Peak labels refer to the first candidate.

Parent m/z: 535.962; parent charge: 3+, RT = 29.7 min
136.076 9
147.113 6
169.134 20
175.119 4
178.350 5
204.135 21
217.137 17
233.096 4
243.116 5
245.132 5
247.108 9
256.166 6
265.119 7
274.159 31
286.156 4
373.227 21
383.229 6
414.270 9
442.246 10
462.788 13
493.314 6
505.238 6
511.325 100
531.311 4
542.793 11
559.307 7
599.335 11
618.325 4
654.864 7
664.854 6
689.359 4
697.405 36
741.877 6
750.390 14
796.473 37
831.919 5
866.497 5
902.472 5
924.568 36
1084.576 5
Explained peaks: 175.119 (y1 +R), 505.238 (y5), 689.359 (y7 +AI), 256.166 (b3 +ALA)
Peptide matches:
#1 ALAHQPLSVAIDASGR (prob. 90%)
Modified residues: none
Formula: C69H116N22O22
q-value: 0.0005

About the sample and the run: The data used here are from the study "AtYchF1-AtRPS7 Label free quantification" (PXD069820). The origin of the sample is Arabidopsis thaliana. Sample conditions: material: whole seedlings; time: 11 days old. The digest was prepared with trypsin. Acquisition details: instrument Orbitrap Fusion Lumos, fragmentation HCD.